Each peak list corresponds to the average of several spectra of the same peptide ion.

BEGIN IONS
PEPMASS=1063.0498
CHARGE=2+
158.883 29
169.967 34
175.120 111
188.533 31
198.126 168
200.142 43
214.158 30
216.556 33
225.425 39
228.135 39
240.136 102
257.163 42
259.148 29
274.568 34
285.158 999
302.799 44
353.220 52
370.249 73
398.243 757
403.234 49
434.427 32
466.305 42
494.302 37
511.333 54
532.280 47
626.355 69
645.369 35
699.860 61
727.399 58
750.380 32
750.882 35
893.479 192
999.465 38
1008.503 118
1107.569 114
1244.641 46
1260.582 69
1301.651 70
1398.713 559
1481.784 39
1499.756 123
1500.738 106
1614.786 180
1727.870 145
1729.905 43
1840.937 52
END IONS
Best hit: [+57.0215]-INIIDTPGHVDFTIEVER [very high]
Molecular formula: C94H149N25O31
Intensity explained: 83%
From protein: Elongation factor G (fusA, P0A6M8)
Species: Escherichia coli
Ions assigned: y1 at 175.12, internal-NI-28 at 200.14, internal-NI at 228.14, a2 at 257.16, b2 at 285.16, a3 at 370.25, b3 at 398.24, y3 at 403.23, b4-17 at 494.30, b4 at 511.33, y4 at 532.28, b5 at 626.36, y5 at 645.37, y12^2 at 699.86, b6 at 727.40, y13^2 at 750.38, y13^2 13C at 750.88, y7 at 893.48, y8 at 1008.50, y9 at 1107.57, y10 at 1244.64, y11 at 1301.65, y12 at 1398.71, y13 at 1499.76, y13 13C at 1500.74, y14 at 1614.79, y15 at 1727.87, y16 at 1840.94

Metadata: organism=Escherichia coli. MS2 fragmentation method: HCD.